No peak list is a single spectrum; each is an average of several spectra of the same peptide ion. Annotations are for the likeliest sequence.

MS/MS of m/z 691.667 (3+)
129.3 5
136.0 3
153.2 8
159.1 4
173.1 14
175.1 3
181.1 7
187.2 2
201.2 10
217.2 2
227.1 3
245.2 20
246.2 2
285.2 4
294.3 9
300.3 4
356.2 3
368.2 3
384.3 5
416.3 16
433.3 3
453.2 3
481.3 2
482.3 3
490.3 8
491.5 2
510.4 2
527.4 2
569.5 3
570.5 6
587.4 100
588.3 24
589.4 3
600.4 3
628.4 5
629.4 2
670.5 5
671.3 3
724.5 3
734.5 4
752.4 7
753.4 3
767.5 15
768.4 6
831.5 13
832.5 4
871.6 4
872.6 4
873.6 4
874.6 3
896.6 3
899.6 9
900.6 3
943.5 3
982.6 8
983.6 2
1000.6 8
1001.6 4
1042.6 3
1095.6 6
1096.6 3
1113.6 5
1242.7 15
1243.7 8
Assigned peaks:
- y6, 587.4
- y6 isotope, 588.3
- y2-NH3, 245.2
- y8 2+ or y4-NH3, 416.3
- b10, 1242.7
- a2, 173.1
- y8, 831.5
- b2, 201.2
- y6 2+, 294.3
- b7, 899.6
- b10 isotope, 1243.7
- y5, 490.3
- b8, 1000.6
- b8-H2O, 982.6
- b6, 752.4
- b9-H2O, 1095.6
- b11 2+, 670.5
- b9, 1113.6
- y8 isotope, 832.5
- imm W, 159.1
- b3, 300.3
- b8 isotope, 1001.6
- b9-H2O isotope, 1096.6
- y1, 175.1
- y9-NH3, 943.5
- b6 isotope, 753.4
- y4, 433.3
- b7 isotope, 900.6
- a6, 724.5
- b8-H2O isotope, 983.6
- y4 2+, 217.2
- y5 isotope, 491.5
Proposed peptides:
  SLVWEHFTIEPM[Oxidation]PGGNSR (confident)
Molecular formula: C92H137N25O28S
Calculated mass: 2071.9786 Da
Bond coverage: 12 of 17

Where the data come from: organism=Zea mays. The fragments were produced by HCD. Fragment masses are of low resolution, good to about 0.5 m/z.